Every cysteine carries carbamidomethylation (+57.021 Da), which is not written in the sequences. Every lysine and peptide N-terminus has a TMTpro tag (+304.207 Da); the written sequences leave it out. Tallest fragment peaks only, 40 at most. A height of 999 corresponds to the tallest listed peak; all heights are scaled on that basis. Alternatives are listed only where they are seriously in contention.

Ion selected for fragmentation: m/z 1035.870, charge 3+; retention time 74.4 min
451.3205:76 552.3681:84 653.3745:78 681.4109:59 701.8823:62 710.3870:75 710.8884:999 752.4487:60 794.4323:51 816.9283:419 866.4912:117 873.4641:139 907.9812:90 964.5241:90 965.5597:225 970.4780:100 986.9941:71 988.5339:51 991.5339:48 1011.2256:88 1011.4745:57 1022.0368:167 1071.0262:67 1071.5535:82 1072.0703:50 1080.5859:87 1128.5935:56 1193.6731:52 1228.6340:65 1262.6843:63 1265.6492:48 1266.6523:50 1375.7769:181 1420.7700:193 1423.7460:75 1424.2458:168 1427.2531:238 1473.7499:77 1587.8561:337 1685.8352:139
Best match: ENSTHKDPDLS(+79.97)LDVNAETK
P(correct): 99%
Modifications: phosphorylation on S11; Calculated mass: 3104.5849 Da; Intensity explained: 77%; Bond coverage: 12 of 18; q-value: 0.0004; Organism: Plasmodium falciparum; Neutral mass: 3104.588 Da
Assignments: y1 (451.3205), y2 (552.3681), b6++ (653.3745), y3 (681.4109), b7-H2O++ (701.8823), b7++ (710.8884), y4 (752.4487), y12-H3PO4++ (794.4323), b9++ (816.9283), y5 (866.4912), b10++ (873.4641), b11-H3PO4++ (907.9812), b12-H3PO4++ (964.5241), y6 (965.5597), b13-H3PO4++ (1022.0368), b13++ (1071.0262), y7 (1080.5859), b15-H3PO4++ (1128.5935), y8 (1193.6731), b17-H3PO4++ (1228.6340), y9-H3PO4 (1262.6843), y10-H3PO4 (1375.7769), b7 (1420.7700), y10 (1473.7499), y12-H3PO4 (1587.8561), y12 (1685.8352)

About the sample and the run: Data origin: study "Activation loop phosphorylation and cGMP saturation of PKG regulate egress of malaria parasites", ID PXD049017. Source organism: Plasmodium falciparum 3D7. Sample conditions: strain: 3D7; material: schizonts; treatment: compound 2 for 2 h then washout for 15 min; extract: phosphopeptides (SMOAC TiO2 and Fe-NTA), high pH reversed-phase fraction; tmt mix: PKG-GFP control, pkg T695A and pkg T695E lines (rapamycin treated), 3 biological x 2 technical replicates; fraction: 4. The peptides come from proteins digested with trypsin. Fragmentation was carried out by CID, with Orbitrap Eclipse as the instrument.